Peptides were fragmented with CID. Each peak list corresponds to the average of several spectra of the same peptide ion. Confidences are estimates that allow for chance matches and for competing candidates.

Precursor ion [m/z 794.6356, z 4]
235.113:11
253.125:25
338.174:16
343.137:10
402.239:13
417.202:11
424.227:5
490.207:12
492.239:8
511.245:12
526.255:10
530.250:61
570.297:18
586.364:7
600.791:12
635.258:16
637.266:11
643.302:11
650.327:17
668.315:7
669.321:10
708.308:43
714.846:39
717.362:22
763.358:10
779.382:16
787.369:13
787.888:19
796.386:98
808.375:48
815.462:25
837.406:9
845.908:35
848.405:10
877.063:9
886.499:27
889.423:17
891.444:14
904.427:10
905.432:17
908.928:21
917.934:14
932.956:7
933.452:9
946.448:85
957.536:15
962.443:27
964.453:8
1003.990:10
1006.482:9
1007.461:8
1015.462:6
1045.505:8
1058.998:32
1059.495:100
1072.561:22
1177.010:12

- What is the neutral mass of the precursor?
  3174.513 Da, calculated as (m/z − 1.00728) × 4.

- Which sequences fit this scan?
  #1 HSLPGWTVQGHVEYVSGGPQPGGMFFAVPH | near certain

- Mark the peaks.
  1059.495 = y10, 796.386 = b14²⁺, 946.448 = b18²⁺, 530.250 = y10²⁺, 714.846 = b13²⁺, 845.908 = b15²⁺, 1058.998 = b20²⁺, 962.443 = y9, 253.125 = y2, 717.362 = y6, 908.928 = b17-H2O²⁺, 570.297 = y5, 650.327 = b12²⁺, 889.423 = b16²⁺, 905.432 = y8, 779.382 = b7, 338.174 = b3, 917.934 = b17²⁺, 787.369 = b14-H2O²⁺, 600.791 = b11²⁺, 490.207 = int PGGMF, 637.266 = int PGGMFF, 235.113 = y2-H2O, 669.321 = int PGWTVQ, 848.405 = y7, 343.137 = int PGGM, 1006.482 = b9, 837.406 = b15-NH3²⁺, 1045.505 = b10-H2O, 1007.461 = b29³⁺

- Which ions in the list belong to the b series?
  b3, b7, b9, b11, b12, b13, b14, b15, b16, b17, b18, b20 and b29.

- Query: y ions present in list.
  y2, y5, y6, y7, y8, y9 and y10.